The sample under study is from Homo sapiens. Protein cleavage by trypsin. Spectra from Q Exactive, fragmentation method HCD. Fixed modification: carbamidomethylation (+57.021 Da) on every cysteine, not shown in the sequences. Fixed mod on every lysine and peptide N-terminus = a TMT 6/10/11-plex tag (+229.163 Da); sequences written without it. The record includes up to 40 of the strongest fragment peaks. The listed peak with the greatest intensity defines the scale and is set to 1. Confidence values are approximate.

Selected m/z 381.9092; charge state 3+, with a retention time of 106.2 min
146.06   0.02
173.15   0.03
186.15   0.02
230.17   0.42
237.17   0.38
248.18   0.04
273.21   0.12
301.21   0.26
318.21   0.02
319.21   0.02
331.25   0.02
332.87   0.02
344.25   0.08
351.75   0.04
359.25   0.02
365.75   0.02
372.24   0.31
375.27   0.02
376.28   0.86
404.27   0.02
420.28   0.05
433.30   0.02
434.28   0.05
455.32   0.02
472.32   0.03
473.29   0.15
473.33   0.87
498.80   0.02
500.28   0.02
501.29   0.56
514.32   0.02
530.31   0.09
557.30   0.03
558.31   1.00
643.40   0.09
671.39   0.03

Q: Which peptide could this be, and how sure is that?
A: AAEGIPK 99%

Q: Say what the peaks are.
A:
cleaved tag 230.17
y2^2+ 237.17
a1 273.21
b1 301.21
a2 344.25
y1-NH3 359.25
b2 372.24
y1 376.28
y2-H2O 455.32
a3 473.29
y2 473.33
b3 501.29
a4 530.31
b4 558.31
a5 643.40
b5 671.39

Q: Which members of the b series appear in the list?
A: b1, b2, b3, b4 and b5.

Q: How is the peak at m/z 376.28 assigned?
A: Assignment for m/z 376.28: y1, i.e. the last residue (K), charge 1+.